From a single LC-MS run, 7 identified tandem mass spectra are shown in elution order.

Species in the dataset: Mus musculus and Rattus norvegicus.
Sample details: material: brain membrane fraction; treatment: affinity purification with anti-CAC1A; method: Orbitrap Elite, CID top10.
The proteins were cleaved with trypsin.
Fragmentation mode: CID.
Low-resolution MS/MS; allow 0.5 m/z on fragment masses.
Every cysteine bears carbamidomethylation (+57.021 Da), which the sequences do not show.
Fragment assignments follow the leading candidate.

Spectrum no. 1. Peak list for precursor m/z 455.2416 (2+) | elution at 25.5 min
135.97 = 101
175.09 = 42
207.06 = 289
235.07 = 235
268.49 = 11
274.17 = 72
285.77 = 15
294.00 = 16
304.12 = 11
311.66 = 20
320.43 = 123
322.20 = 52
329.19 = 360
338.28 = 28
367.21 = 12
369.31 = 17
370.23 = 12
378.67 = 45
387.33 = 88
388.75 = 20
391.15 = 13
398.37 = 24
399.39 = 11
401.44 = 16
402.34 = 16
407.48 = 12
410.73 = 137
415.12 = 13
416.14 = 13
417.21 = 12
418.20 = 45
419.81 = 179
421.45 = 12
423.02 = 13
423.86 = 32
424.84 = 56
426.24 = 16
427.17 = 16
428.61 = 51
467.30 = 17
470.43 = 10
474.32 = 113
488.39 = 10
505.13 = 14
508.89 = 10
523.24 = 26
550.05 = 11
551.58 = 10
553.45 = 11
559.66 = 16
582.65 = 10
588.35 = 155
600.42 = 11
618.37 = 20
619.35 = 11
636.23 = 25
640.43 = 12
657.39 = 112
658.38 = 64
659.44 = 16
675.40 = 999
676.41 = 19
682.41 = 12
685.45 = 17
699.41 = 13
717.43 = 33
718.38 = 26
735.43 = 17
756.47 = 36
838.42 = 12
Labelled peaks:
- y1, 175.09
- y2, 274.17
- y3, 387.33
- y4, 474.32
- y5, 588.35
- y6, 675.40
- y6²⁺, 338.28
- y7²⁺, 419.81
- b2, 235.07
- b3, 322.20
- b5, 523.24
- b6, 636.23
- y6-H2O, 657.39
- y6-H2O²⁺, 329.19
- y7-H2O²⁺, 410.73
- b4-H2O, 418.20
- b7-H2O, 717.43
- a2, 207.06
- immonium Y, 135.97
- y6 M+1, 676.41
First choice: AYSNSIVR
Reliability: very strong
Mods: none
Formula: C39H64N12O13
Backbone bonds with an ion: 7 of 7
Residues whose order the peaks leave open: none

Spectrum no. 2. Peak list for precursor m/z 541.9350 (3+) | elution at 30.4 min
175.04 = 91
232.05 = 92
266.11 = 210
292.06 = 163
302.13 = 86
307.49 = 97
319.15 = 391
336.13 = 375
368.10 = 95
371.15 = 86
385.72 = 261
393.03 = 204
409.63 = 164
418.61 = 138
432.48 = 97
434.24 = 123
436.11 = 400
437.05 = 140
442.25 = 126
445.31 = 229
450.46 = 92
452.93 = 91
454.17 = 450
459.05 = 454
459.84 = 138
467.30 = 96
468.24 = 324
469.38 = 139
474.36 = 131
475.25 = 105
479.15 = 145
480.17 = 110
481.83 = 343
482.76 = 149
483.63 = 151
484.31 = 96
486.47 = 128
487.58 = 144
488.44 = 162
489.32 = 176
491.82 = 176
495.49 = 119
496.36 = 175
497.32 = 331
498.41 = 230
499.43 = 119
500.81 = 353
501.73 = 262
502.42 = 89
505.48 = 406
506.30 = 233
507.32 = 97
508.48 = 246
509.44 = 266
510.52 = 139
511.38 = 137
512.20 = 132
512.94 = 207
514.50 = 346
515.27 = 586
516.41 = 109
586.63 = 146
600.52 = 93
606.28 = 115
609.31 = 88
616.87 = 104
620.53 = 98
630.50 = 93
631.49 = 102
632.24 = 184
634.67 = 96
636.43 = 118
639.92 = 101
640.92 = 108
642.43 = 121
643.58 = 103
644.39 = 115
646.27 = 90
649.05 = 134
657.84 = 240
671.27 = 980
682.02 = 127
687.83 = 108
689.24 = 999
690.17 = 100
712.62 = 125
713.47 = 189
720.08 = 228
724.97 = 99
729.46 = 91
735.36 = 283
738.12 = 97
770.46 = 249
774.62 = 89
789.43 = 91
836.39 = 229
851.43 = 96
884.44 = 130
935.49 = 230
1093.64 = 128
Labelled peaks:
- y1, 175.04
- y2, 232.05
- y3, 319.15
- y4, 434.24
- y6, 632.24
- y7, 689.24
- y9²⁺, 445.31
- b2, 292.06
- b5, 606.28
- b6, 735.36
- b7, 836.39
- b7²⁺, 418.61
- b8, 935.49
- b8²⁺, 468.24
- b10, 1093.64
- y7 M+1, 690.17
First choice: YKNSLETVGTPDSGR
Reliability: very strong
Mods: none
Formula: C68H110N20O26
Backbone bonds with an ion: 11 of 14
Residues whose order the peaks leave open: Y1-K2, N3-L5

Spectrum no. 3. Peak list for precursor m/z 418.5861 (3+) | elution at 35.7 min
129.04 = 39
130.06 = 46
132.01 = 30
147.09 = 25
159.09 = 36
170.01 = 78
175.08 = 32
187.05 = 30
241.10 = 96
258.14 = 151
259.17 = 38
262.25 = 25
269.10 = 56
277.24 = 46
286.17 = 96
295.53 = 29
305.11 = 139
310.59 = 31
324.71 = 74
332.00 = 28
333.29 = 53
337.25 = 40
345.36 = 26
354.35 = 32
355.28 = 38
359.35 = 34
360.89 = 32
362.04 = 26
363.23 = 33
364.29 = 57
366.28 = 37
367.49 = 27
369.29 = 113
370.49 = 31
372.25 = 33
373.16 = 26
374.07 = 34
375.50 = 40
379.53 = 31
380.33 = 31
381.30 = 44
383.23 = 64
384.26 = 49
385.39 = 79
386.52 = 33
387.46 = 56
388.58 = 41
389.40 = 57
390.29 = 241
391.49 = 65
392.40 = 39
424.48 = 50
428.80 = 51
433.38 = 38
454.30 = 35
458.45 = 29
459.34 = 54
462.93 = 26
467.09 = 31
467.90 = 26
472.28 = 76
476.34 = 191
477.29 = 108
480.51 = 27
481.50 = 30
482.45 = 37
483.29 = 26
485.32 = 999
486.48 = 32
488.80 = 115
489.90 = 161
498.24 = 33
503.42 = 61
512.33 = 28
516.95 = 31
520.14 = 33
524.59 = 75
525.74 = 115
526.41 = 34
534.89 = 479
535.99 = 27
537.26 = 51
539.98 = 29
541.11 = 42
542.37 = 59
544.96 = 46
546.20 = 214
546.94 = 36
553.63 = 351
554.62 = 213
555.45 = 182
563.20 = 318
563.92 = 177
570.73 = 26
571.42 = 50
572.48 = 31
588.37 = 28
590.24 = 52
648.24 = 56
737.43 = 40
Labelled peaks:
- y1, 175.08
- y4, 553.63
- y6, 737.43
- y6²⁺, 369.29
- y8²⁺, 489.90
- y9²⁺, 563.20
- b5, 588.37
- b2-H2O, 258.14
- b5-NH3²⁺ or b5-H2O²⁺, 286.17
First choice: KFLQAIHQLR
Reliability: very strong
Mods: none
Formula: C58H96N18O13
Backbone bonds with an ion: 6 of 9
Residues whose order the peaks leave open: L3-Q4, H7-L9

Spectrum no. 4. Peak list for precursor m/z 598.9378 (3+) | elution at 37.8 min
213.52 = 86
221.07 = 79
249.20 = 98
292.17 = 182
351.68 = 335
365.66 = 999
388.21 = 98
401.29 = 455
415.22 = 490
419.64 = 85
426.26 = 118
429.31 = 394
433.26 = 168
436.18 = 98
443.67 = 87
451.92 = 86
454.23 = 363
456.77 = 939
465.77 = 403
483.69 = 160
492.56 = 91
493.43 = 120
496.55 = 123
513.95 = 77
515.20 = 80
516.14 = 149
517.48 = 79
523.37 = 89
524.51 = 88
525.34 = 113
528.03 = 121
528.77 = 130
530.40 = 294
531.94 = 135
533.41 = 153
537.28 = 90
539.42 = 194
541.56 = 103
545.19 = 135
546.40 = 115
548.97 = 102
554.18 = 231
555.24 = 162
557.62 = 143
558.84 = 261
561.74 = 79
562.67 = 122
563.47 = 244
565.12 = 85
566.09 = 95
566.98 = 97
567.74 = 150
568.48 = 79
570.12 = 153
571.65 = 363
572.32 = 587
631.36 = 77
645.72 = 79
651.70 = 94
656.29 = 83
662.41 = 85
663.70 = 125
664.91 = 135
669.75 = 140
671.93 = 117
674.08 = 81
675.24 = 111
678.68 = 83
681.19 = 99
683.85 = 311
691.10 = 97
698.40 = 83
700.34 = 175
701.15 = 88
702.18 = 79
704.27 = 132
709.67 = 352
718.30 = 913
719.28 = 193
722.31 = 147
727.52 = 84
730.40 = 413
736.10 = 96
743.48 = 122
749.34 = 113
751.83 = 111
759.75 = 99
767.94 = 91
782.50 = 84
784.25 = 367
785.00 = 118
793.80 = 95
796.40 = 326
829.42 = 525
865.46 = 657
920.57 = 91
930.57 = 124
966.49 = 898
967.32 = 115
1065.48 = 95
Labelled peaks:
- y5, 429.31
- y7, 718.30
- y8, 865.46
- y8²⁺, 433.26
- y9, 966.49
- y9²⁺, 483.69
- y10, 1065.48
- y10²⁺, 533.41
- b3, 454.23
- b4²⁺, 292.17
- b5, 730.40
- b5²⁺, 365.66
- b6, 829.42
- b6²⁺, 415.22
- b7²⁺, 465.77
- b8²⁺, 539.42
- b10²⁺, 683.85
- b13²⁺, 796.40
- y6-NH3, 572.32
- b3-H2O, 436.18
- a3, 426.26
- y7 M+1, 719.28
- y9 M+1, 967.32
First choice: RCHEFVTFECPGAGK
Reliability: very strong
Mods: only the fixed ones
Formula: C77H115N23O23S2
Backbone bonds with an ion: 8 of 14
Residues whose order the peaks leave open: R1-H3, E9-C10, P11-A13, G14-K15

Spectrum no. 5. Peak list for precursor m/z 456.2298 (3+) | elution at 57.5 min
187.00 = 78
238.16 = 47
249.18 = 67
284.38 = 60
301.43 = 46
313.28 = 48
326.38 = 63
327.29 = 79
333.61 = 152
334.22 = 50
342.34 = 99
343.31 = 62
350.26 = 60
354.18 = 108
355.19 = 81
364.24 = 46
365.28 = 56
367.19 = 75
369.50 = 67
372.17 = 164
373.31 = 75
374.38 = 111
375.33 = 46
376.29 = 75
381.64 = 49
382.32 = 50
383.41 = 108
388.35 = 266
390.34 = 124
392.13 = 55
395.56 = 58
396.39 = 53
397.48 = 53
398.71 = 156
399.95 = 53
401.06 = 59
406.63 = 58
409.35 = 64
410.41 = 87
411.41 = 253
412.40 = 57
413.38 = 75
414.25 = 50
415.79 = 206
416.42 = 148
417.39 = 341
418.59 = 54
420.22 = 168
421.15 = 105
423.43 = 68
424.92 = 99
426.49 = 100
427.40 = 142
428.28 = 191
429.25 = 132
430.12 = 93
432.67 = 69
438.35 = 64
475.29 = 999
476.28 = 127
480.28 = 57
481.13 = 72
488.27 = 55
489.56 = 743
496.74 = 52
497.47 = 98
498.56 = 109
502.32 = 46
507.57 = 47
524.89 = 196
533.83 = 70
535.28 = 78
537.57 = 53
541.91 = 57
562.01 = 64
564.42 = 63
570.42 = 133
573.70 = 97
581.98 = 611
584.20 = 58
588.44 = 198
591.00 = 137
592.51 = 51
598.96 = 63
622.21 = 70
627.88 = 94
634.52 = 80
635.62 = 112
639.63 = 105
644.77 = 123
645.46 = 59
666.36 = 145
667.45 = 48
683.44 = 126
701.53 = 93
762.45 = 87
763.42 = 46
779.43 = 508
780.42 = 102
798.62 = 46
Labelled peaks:
- y3, 374.38
- y4, 475.29
- y5, 588.44
- y6, 701.53
- y7²⁺, 424.92
- y8²⁺, 498.56
- y9²⁺, 533.83
- y10²⁺, 591.00
- b4, 372.17
- b6, 666.36
- b6²⁺, 333.61
- b7, 779.43
- b7²⁺, 390.34
- b9²⁺, 497.47
- y5-H2O, 570.42
- y8-H2O²⁺, 489.56
- y10-H2O²⁺, 581.98
- b4-H2O, 354.18
- y4 M+1, 476.28
- b6 M+1, 667.45
- b7 M+1, 780.42
First choice: ADNAFM(+15.99)LLTQAR
Reliability: very strong
Mods: oxidation on M6
Formula: C58H95N17O19S
Backbone bonds with an ion: 8 of 11
Residues whose order the peaks leave open: A1-D2, Q10-R12

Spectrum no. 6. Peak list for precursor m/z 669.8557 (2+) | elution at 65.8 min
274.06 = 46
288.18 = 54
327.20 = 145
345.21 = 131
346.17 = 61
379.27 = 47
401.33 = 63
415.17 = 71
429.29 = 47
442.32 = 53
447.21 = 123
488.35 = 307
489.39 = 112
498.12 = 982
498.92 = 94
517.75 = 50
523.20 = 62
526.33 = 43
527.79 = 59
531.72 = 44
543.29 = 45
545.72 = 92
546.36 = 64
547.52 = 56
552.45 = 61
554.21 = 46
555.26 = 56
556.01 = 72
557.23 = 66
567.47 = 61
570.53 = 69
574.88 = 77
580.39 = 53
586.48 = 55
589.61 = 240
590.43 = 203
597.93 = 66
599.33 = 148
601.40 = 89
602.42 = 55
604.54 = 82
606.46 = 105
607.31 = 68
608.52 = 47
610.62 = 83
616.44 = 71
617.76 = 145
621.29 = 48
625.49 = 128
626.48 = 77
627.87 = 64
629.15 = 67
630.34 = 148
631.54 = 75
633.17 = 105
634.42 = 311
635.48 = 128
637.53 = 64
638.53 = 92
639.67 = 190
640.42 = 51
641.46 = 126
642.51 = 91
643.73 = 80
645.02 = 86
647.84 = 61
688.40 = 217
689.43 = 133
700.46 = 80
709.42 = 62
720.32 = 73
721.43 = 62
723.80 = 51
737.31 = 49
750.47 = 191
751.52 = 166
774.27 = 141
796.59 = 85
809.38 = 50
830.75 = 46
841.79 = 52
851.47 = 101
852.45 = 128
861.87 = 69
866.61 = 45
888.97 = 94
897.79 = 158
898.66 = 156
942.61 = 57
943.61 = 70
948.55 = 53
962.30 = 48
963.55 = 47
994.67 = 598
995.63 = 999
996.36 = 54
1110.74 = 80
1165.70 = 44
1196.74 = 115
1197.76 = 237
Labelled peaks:
- y2, 288.18
- y3, 401.33
- y4, 488.35
- y6, 750.47
- y8, 994.67
- y8²⁺, 498.12
- y10, 1196.74
- y11²⁺, 634.42
- b4, 345.21
- b5, 442.32
- b7, 688.40
- b8, 851.47
- b4-H2O, 327.20
- y4 M+1, 489.39
First choice: AASDPFVYSLLR
Reliability: very strong
Mods: none
Formula: C62H95N15O18
Backbone bonds with an ion: 9 of 11
Residues whose order the peaks leave open: S3-D4, L11-R12

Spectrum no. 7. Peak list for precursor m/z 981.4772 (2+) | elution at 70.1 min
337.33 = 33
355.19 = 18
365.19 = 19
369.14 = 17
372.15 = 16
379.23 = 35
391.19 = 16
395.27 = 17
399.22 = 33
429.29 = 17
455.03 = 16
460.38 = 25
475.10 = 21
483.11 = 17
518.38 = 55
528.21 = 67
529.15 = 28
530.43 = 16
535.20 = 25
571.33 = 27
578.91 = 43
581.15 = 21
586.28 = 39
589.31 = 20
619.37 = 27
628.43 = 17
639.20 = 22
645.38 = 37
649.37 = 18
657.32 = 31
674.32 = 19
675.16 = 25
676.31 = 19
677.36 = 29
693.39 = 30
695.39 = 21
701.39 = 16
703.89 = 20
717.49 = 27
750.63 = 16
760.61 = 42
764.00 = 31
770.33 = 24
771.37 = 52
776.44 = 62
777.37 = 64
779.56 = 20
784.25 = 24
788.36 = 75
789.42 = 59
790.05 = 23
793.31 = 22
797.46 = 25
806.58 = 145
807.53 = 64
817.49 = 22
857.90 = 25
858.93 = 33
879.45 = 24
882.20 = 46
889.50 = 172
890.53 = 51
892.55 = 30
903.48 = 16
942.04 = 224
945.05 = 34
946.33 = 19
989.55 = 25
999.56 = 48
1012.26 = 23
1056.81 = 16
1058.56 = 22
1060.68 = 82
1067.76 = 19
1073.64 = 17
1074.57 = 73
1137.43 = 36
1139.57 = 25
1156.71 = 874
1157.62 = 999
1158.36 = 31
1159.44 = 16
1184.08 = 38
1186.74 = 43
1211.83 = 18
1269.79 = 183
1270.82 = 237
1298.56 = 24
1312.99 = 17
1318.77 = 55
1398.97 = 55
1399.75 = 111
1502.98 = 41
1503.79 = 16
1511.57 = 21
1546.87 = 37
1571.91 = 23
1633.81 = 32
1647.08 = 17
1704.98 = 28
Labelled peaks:
- y4, 460.38
- y6, 645.38
- y7, 776.44
- y8, 889.50
- y11, 1156.71
- y11²⁺, 578.91
- y12, 1269.79
- b6, 693.39
- b7, 806.58
- b8, 903.48
- b10, 1073.64
- b11, 1186.74
- b4-H2O, 399.22
- b7-H2O, 788.36
- b15-H2O, 1571.91
- b7 M+1, 807.53
- y8 M+1, 890.53
First choice: EEASFELPGLLMQGSPEK
Reliability: strong
Mods: none
Formula: C86H136N20O30S
Backbone bonds with an ion: 7 of 17
Residues whose order the peaks leave open: E1-E6, G9-L10, Q13-G14, S15-K18